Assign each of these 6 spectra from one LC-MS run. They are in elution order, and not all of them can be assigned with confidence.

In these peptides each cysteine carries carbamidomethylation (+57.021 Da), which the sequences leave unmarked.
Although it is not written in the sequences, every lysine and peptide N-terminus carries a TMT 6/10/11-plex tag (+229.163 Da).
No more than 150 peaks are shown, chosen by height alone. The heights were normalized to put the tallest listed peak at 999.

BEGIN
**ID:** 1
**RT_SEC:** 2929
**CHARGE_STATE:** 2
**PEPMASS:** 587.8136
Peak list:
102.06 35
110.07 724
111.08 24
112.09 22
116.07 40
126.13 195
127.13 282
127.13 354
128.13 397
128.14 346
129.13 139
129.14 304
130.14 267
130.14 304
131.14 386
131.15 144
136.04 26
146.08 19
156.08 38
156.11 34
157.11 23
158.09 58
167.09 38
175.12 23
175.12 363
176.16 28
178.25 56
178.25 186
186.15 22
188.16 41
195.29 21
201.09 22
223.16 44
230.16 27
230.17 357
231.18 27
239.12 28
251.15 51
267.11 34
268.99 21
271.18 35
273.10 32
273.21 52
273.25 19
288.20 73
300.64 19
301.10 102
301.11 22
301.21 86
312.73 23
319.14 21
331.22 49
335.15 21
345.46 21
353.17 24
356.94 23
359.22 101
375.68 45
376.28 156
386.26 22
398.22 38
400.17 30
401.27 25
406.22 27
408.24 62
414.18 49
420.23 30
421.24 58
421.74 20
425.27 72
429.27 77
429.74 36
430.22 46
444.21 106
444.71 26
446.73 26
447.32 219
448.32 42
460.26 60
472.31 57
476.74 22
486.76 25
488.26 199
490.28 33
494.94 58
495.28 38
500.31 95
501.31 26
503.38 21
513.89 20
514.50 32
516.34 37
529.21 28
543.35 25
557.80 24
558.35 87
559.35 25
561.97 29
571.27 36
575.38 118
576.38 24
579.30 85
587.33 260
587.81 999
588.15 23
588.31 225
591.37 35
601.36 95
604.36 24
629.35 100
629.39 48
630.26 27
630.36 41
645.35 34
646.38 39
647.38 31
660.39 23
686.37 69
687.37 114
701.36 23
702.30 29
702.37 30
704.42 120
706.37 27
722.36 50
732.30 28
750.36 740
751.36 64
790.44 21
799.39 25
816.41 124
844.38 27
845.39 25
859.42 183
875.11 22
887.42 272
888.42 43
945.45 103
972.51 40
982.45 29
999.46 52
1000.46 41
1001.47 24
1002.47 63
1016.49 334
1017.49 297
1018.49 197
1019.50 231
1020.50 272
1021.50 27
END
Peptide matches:
1. EEVM[Dioxidation]HIR	90%
Matched intensity: 60%
Bonds covered: 5 of 6
Peak assignments: 587.81 (precursor++), 750.36 (b(4)), 110.07 (Imm-H), 128.13 (tag reporter), 131.14 (tag reporter), 175.12 (y(1)), 230.17 (cleaved tag), 127.13 (tag reporter), 128.14 (tag reporter), 129.14 (tag reporter), 130.14 (tag reporter), 127.13 (tag reporter), 887.42 (b(5)), 130.14 (tag reporter), 588.31 (precursor++ isotope), 488.26 (b(2)), 126.13 (tag reporter), 859.42 (a(5)), 131.15 (tag reporter), 129.13 (tag reporter), 816.41 (y(6)), 687.37 (y(5)), 444.21 (b(5)++), 359.22 (b(1)), 579.30 (precursor-NH3++), 288.20 (y(2)), 425.27 (y(3)), 751.36 (b(4) isotope), 408.24 (y(3)-NH3), 460.26 (a(2)), 158.09 (y(1)-NH3), 722.36 (a(4)), 331.22 (a(1)), 414.18 (int. M[Dioxidation]HI), 888.42 (b(5) isotope), 571.27 (y(4)-NH3), 271.18 (y(2)-NH3), 102.06 (Imm-E), 400.17 (int. VM[Dioxidation]H), 529.21 (int. EVM[Dioxidation]H), 231.18 (cleaved tag isotope), 444.71 (b(5)++ isotope), 799.39 (y(6)-NH3), 111.08 (Imm-H isotope), 157.11 (y(1)-H2O), 112.09 (Imm-R-NH3)

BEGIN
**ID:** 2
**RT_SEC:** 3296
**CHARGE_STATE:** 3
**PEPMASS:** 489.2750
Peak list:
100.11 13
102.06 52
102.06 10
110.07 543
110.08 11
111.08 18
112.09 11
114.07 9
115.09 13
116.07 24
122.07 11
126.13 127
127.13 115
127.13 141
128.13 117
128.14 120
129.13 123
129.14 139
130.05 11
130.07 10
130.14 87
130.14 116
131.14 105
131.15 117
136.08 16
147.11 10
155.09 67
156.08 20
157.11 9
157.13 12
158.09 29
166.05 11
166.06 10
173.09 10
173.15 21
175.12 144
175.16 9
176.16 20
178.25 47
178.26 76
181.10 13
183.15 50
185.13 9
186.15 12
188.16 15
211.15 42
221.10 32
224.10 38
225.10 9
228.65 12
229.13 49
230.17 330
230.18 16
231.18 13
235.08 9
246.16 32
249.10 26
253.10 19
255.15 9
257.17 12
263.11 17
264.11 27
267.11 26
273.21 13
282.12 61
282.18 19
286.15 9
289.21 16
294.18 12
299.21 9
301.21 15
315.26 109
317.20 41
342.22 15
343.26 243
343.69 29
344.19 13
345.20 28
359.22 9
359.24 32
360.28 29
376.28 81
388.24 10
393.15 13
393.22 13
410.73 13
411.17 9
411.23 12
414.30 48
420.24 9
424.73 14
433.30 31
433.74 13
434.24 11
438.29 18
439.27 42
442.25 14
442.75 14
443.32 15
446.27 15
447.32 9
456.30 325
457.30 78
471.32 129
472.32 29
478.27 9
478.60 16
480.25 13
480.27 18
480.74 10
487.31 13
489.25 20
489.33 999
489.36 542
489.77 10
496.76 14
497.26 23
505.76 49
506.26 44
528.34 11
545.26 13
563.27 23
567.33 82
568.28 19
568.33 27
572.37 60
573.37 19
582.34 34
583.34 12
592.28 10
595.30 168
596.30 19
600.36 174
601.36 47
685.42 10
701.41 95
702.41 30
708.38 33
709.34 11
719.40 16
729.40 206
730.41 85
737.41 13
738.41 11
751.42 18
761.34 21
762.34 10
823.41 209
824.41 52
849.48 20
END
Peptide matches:
1. LQEEH[Oxidation]QPLAR	75%
Peak assignments: 110.07 (Imm-H), 230.17 (cleaved tag), 456.30 (y(4)), 343.26 (b(1)), 729.40 (b(4)), 600.36 (b(3)), 175.12 (y(1)), 127.13 (tag reporter), 129.14 (tag reporter), 471.32 (b(2)), 126.13 (tag reporter), 129.13 (tag reporter), 128.14 (tag reporter), 131.15 (tag reporter), 128.13 (tag reporter), 130.14 (tag reporter), 127.13 (tag reporter), 315.26 (a(1)), 131.14 (tag reporter), 701.41 (a(4)), 130.14 (tag reporter), 730.41 (b(4) isotope), 567.33 (y(5)-NH3), 457.30 (y(4) isotope), 282.12 (int. H[Oxidation]Q), 572.37 (a(3)), 102.06 (Imm-E), 183.15 (int. PL-CO), 505.76 (b(6)++), 229.13 (y(2)-NH3), 601.36 (b(3) isotope), 506.26 (b(6)++ isotope), 211.15 (int. PL), 439.27 (y(4)-NH3), 359.24 (y(3)), 246.16 (y(2)), 702.41 (a(4) isotope), 472.32 (b(2) isotope), 158.09 (y(1)-NH3), 568.33 (y(5)-NH3 isotope), 282.18 (int. PLA), 573.37 (a(3) isotope), 111.08 (Imm-H isotope), 438.29 (y(4)-H2O), 342.22 (y(3)-NH3), 443.32 (a(2)), 496.76 (b(6)-H2O++), 424.73 (y(7)-H2O++), 433.74 (y(7)++), 737.41 (y(6)), 231.18 (cleaved tag isotope), 393.15 (int. EH[Oxidation]Q-H2O), 157.13 (int. LA-CO), 228.65 (y(4)++), 434.24 (y(7)++ isotope), 738.41 (y(6) isotope), 112.09 (Imm-R-NH3), 411.17 (int. EH[Oxidation]Q), 185.13 (int. LA), 157.11 (y(1)-H2O)

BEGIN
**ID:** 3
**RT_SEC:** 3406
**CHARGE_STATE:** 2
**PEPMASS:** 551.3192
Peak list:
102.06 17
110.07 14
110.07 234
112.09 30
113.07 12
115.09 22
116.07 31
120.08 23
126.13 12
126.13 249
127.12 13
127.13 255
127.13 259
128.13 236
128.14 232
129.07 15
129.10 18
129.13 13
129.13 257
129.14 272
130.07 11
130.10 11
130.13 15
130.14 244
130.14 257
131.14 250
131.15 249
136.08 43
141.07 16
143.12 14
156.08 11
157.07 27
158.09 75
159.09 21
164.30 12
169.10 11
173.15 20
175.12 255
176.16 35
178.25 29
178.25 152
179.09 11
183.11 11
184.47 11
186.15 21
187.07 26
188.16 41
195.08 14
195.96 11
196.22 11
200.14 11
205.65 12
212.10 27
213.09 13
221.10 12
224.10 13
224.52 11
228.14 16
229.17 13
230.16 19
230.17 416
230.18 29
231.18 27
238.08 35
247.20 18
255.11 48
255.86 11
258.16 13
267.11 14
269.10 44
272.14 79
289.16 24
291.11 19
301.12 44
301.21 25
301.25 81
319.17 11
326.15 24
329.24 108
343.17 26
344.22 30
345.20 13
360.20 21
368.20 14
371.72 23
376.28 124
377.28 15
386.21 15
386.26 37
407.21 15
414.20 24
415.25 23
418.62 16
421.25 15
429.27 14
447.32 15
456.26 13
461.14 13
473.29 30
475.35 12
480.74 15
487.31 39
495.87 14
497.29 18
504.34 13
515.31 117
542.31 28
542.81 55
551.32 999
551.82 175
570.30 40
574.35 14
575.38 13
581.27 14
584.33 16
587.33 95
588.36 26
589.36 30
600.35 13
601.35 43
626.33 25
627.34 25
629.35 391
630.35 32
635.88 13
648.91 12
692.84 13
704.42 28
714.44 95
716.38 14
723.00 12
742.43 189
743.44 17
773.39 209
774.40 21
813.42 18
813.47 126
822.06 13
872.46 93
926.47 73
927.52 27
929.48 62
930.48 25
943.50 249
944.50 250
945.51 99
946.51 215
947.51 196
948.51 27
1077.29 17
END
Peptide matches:
1. VGENLANR	99%
Matched intensity: 67%
Bonds covered: 7 of 7
Peak assignments: 551.32 (precursor++), 230.17 (cleaved tag), 629.35 (b(4)), 129.14 (tag reporter), 127.13 (tag reporter), 130.14 (tag reporter), 129.13 (tag reporter), 175.12 (y(1)), 127.13 (tag reporter), 131.14 (tag reporter), 126.13 (tag reporter), 131.15 (tag reporter), 130.14 (tag reporter), 128.13 (tag reporter), 128.14 (tag reporter), 773.39 (y(7)), 742.43 (b(5)), 551.82 (precursor++ isotope), 813.47 (b(6)), 515.31 (b(3)), 329.24 (b(1)), 587.33 (y(5)), 714.44 (a(5)), 301.25 (a(1)), 272.14 (y(2)-NH3), 158.09 (y(1)-NH3), 542.81 (precursor-NH3++), 301.12 (int. GEN), 601.35 (a(4)), 570.30 (y(5)-NH3), 487.31 (a(3)), 386.26 (b(2)), 630.35 (b(4) isotope), 473.29 (y(4)), 112.09 (Imm-R-NH3), 542.31 (precursor-H2O++), 927.52 (b(7)), 231.18 (cleaved tag isotope), 343.17 (y(3)-NH3), 414.20 (int. GENL), 289.16 (y(2)), 774.40 (y(7) isotope), 360.20 (y(3)), 497.29 (b(3)-H2O), 102.06 (Imm-E), 743.44 (b(5) isotope), 130.13 (tag reporter), 716.38 (y(6)), 127.12 (tag reporter), 456.26 (y(4)-NH3), 129.13 (tag reporter), 126.13 (tag reporter)

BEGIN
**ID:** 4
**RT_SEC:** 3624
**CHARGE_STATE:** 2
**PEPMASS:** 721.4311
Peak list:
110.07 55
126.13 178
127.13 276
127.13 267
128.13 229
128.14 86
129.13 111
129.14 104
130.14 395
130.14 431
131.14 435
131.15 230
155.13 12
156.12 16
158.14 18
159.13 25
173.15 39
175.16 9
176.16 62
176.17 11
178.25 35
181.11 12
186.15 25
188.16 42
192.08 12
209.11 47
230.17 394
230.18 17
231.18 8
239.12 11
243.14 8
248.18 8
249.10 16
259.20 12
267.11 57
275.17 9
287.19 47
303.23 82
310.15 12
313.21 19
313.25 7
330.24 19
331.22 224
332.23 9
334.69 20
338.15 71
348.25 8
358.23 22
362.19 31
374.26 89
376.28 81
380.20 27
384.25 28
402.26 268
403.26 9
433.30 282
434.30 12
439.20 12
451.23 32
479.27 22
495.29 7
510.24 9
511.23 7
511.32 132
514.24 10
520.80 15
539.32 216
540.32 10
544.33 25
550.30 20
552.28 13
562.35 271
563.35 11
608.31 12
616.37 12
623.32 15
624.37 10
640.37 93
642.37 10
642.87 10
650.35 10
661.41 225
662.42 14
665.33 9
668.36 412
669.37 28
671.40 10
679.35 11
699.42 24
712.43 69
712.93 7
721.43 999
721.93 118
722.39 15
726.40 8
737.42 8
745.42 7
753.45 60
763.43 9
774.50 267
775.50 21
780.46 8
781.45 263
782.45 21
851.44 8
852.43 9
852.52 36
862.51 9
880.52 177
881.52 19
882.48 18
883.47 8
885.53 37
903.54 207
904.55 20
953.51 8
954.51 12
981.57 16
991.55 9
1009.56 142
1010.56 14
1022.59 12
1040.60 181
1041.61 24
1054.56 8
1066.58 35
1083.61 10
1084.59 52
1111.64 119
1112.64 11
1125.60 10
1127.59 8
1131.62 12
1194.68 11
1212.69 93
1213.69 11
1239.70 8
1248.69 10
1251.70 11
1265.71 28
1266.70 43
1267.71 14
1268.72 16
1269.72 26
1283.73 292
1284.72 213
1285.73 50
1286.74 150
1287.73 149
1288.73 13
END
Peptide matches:
1. TAHELVEGK	99%
Matched intensity: 82%
Bonds covered: 8 of 8
Peak assignments: 721.43 (precursor++), 131.14 (tag reporter), 130.14 (tag reporter), 668.36 (b(4)), 130.14 (tag reporter), 230.17 (cleaved tag), 433.30 (y(2)), 127.13 (tag reporter), 562.35 (y(3)), 402.26 (b(2)), 127.13 (tag reporter), 774.50 (y(5)), 781.45 (b(5)), 131.15 (tag reporter), 128.13 (tag reporter), 661.41 (y(4)), 331.22 (b(1)), 539.32 (b(3)), 903.54 (y(6)), 1040.60 (y(7)), 126.13 (tag reporter), 880.52 (b(6)), 1009.56 (b(7)), 511.32 (a(3)), 1111.64 (y(8)), 721.93 (precursor++ isotope), 129.13 (tag reporter), 129.14 (tag reporter), 640.37 (a(4)), 374.26 (a(2)), 128.14 (tag reporter), 303.23 (a(1)), 376.28 (y(1)), 338.15 (int. AHE), 712.43 (precursor-H2O++), 753.45 (a(5)), 267.11 (int. HE), 110.07 (Imm-H), 209.11 (int. AH), 885.53 (y(6)-H2O), 852.52 (a(6)), 1066.58 (b(8)), 451.23 (int. AHEL), 362.19 (int. HEL-H2O), 669.37 (b(4) isotope), 384.25 (b(2)-H2O), 380.20 (int. HEL), 544.33 (y(3)-H2O), 1041.61 (y(7) isotope), 479.27 (int. HELV), 782.45 (b(5) isotope), 775.50 (y(5) isotope), 904.55 (y(6) isotope), 334.69 (b(4)++), 881.52 (b(6) isotope), 981.57 (a(7)), 249.10 (int. HE-H2O), 520.80 (y(7)++), 662.42 (y(4) isotope), 1010.56 (b(7) isotope), 181.11 (int. AH-CO), 434.30 (y(2) isotope), 1022.59 (y(7)-H2O), 563.35 (y(3) isotope), 239.12 (int. HE-CO), 1112.64 (y(8) isotope), 540.32 (b(3) isotope), 650.35 (b(4)-H2O), 991.55 (b(7)-H2O), 332.23 (b(1) isotope), 763.43 (b(5)-H2O), 862.51 (b(6)-H2O), 403.26 (b(2) isotope), 231.18 (cleaved tag isotope), 243.14 (int. EL), 712.93 (precursor-H2O++ isotope)

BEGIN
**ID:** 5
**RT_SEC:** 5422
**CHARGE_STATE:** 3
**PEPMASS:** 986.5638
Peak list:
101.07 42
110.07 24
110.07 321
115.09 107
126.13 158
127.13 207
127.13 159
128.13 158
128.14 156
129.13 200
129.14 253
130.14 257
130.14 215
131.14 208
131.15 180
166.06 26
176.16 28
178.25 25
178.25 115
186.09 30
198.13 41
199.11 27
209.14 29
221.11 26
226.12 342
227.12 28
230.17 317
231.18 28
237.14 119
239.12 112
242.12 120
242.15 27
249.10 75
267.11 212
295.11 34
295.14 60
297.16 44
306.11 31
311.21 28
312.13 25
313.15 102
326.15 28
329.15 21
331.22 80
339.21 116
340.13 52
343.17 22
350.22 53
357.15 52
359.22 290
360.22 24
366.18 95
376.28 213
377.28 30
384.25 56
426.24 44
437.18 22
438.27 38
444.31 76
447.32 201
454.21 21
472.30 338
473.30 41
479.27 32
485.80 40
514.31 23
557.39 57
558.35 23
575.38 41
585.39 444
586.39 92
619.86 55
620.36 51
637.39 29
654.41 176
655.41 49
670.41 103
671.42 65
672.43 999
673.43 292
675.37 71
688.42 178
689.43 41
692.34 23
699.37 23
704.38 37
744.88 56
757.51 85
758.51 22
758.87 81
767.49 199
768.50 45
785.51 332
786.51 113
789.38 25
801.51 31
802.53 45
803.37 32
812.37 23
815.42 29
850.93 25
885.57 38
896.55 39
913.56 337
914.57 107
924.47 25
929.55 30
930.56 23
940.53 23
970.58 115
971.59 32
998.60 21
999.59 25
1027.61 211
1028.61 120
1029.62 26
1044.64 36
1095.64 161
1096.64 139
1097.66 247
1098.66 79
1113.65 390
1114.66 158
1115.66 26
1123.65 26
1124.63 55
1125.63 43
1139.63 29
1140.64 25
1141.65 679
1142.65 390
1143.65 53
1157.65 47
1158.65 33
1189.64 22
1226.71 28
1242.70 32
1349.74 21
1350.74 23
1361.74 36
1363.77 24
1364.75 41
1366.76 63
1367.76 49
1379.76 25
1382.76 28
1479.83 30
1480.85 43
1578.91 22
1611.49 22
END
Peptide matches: no peptide assigned

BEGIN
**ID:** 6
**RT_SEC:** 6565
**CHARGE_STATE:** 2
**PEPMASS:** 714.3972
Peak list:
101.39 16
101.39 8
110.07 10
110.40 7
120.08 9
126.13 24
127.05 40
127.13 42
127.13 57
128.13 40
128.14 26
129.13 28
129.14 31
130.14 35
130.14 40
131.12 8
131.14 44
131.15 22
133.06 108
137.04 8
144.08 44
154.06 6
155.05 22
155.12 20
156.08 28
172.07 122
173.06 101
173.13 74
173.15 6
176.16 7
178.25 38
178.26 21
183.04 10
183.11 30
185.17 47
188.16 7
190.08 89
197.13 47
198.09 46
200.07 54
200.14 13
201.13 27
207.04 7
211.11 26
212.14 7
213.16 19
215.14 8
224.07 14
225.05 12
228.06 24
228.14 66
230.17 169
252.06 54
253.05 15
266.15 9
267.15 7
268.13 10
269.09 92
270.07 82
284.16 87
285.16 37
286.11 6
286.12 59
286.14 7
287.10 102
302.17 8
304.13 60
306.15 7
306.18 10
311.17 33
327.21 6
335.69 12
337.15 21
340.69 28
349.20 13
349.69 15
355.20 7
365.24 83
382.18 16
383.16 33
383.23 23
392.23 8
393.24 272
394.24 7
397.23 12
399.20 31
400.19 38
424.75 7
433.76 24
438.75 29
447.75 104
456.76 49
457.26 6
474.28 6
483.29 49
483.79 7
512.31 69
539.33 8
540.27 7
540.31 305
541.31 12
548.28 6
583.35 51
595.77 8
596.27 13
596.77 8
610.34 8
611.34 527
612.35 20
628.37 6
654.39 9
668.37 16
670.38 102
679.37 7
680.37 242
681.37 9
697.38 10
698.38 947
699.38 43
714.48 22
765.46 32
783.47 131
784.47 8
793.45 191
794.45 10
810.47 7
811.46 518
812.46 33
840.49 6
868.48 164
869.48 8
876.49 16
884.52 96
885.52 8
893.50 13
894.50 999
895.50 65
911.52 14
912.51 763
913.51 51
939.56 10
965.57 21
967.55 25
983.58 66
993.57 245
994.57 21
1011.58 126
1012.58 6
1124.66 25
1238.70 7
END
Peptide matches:
1. YFASLTVINGN	99%
Matched intensity: 82%
Bonds covered: 10 of 10
Peak assignments: 894.50 (b(6)-H2O), 698.38 (b(4)), 912.51 (b(6)), 611.34 (b(3)), 811.46 (b(5)), 540.31 (b(2)), 393.24 (b(1)), 993.57 (b(7)-H2O), 680.37 (b(4)-H2O), 793.45 (b(5)-H2O), 230.17 (cleaved tag), 783.47 (a(5)), 1011.58 (b(7)), 172.07 (y(2)-H2O), 133.06 (y(1)), 670.38 (a(4)), 287.10 (y(3)-NH3), 173.06 (y(2)-NH3), 884.52 (a(6)), 190.08 (y(2)), 284.16 (int. SLT-H2O), 365.24 (a(1)), 173.13 (int. SL-CO), 512.31 (a(2)), 983.58 (a(7)), 228.14 (int. IN), 895.50 (b(6)-H2O isotope), 304.13 (y(3)), 286.12 (y(3)-H2O), 127.13 (tag reporter), 583.35 (a(3)), 913.51 (b(6) isotope), 185.17 (int. VI-CO), 197.13 (int. LT-H2O), 131.14 (tag reporter), 699.38 (b(4) isotope), 127.13 (tag reporter), 130.14 (tag reporter), 128.13 (tag reporter), 400.19 (y(4)-NH3), 285.16 (int. ING), 130.14 (tag reporter), 812.46 (b(5) isotope), 129.14 (tag reporter), 399.20 (y(4)-H2O), 183.11 (int. SL-H2O), 129.13 (tag reporter), 201.13 (int. SL), 128.14 (tag reporter), 1124.66 (b(8)), 126.13 (tag reporter), 131.15 (tag reporter), 994.57 (b(7)-H2O isotope), 612.35 (b(3) isotope), 213.16 (int. VI), 200.14 (int. IN-CO), 541.31 (b(2) isotope), 794.45 (b(5)-H2O isotope), 681.37 (b(4)-H2O isotope), 120.08 (Imm-F), 215.14 (int. LT), 302.17 (int. SLT), 885.52 (a(6) isotope), 784.47 (a(5) isotope), 1238.70 (b(9)), 394.24 (b(1) isotope), 306.15 (int. FAS), 1012.58 (b(7) isotope), 327.21 (int. VIN)

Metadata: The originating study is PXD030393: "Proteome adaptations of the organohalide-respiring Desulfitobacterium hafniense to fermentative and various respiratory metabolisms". Sample species: Desulfitobacterium hafniense DCB-2. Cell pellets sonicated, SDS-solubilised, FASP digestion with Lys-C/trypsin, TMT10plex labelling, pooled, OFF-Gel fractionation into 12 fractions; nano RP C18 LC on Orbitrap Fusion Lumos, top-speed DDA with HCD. Experimental condition: strain: DCB-2; material: cells; extract: OFF-Gel peptide fraction; fraction: 05. Protease: trypsin. Instrument used: Orbitrap Fusion Lumos. Fragmentation used: HCD.